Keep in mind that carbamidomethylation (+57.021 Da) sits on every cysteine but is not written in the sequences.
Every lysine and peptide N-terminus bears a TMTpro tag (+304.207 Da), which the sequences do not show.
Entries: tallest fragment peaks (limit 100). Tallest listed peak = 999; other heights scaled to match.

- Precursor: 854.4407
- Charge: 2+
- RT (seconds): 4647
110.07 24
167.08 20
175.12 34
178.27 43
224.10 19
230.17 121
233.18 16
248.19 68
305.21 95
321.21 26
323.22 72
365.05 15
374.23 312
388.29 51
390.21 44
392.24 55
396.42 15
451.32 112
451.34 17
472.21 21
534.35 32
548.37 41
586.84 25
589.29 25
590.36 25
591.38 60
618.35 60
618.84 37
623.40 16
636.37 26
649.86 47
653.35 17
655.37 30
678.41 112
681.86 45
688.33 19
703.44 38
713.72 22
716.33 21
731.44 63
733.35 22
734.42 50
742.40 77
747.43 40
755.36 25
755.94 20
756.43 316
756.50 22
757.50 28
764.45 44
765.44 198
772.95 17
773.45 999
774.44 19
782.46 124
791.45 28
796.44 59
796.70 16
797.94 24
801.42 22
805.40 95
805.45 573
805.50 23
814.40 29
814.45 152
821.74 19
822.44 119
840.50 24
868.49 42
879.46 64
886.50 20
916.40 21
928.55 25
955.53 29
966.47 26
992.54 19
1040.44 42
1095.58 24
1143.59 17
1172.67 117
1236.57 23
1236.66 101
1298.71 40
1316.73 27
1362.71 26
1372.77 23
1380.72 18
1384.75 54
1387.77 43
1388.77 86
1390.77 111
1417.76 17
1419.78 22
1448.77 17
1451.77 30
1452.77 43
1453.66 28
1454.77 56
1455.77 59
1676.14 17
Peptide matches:
1. S[Phospho]PFLHSGM[Oxidation]K, 80%
Neutral mass: 1706.867 Da
Labelled peaks:
451.32: y1
655.37: y3
742.40: y4
879.46: y5
992.54: y6
1236.66: y8
618.84: y8^2
472.21: b1
716.33: b3
966.47: b5
534.35: y2-CH4SO
591.38: y3-CH4SO
678.41: y4-CH4SO
928.55: y6-CH4SO
1172.67: y8-CH4SO
586.84: y8-CH4SO^2
618.35: b3-H3PO4
731.44: b4-H3PO4
868.49: b5-H3PO4
955.53: b6-H3PO4
688.33: a3
805.45: precursor-H3PO4^2
822.44: precursor-CH4SO^2
110.07: imm H
305.21: tag ion

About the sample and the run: The sample: fraction: 6. Proteins were digested with trypsin. Fragmentation was carried out by HCD.